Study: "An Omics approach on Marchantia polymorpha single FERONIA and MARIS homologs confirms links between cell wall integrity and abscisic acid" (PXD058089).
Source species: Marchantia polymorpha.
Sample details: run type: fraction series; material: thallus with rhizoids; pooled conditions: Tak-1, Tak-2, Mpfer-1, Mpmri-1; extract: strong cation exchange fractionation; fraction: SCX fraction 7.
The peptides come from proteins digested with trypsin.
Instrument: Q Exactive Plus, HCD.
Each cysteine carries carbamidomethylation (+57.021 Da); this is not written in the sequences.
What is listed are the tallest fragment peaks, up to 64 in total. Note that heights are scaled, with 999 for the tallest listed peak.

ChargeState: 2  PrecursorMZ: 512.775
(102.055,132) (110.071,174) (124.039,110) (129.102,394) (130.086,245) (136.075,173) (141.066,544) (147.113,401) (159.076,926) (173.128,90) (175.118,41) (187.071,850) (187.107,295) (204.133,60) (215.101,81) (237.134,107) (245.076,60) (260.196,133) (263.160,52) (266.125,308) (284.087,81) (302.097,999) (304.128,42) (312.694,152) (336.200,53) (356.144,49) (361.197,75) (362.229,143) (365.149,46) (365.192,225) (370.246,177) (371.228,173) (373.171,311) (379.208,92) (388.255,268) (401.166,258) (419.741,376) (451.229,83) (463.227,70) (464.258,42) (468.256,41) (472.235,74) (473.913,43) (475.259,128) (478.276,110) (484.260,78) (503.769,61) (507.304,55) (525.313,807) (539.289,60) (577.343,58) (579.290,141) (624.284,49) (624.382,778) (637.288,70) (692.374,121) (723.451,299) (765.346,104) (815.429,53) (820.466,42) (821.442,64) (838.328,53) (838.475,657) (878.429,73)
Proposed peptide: GEDVVHQLK
Probability: 99%
Formula: C44H73N13O15
Calculated monoisotopic mass: 1023.5349 Da
Explained intensity: 85%
Cleavages seen: 8 of 8
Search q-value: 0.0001
From protein: Uncharacterized protein (Mp_5g00390, A0AAF6BDF6)
Position in protein: 120-128
Species: Marchantia polymorpha
Order taken from the database: none
Fragment annotation: 147.113 (y1 +K) | 260.196 (y2 +L) | 388.255 (y3 +Q) | 525.313 (y4 +H) | 263.160 (y4(2+)) | 624.382 (y5 +V) | 312.694 (y5(2+)) | 723.451 (y6 +V) | 362.229 (y6(2+)) | 838.475 (y7 +D) | 419.741 (y7(2+)) | 484.260 (y8(2+) +E) | 187.071 (b2 +GE) | 302.097 (b3 +D) | 401.166 (b4 +V) | 637.288 (b6 +VH) | 765.346 (b7 +Q) | 878.429 (b8 +L) | 129.102 (y1-18) | 130.086 (y1-17) | 370.246 (y3-18) | 371.228 (y3-17) | 507.304 (y4-18) | 820.466 (y7-18) | 821.442 (y7-17) | 475.259 (y8-18(2+)) | 284.087 (b3-18) | 159.076 (a2) | 373.171 (a4) | 503.769 (precursor-18(2+)) | 187.107 (int. DV-28) | 215.101 (int. DV) | 237.134 (int. VH) | 245.076 (int. ED) | 266.125 (int. HQ) | 336.200 (int. VVH) | 365.192 (int. VHQ) | 379.208 (int. HQL) | 451.229 (int. DVVH) | 464.258 (int. VVHQ) | 478.276 (int. VHQL) | 102.055 (imm(E)) | 110.071 (imm(H))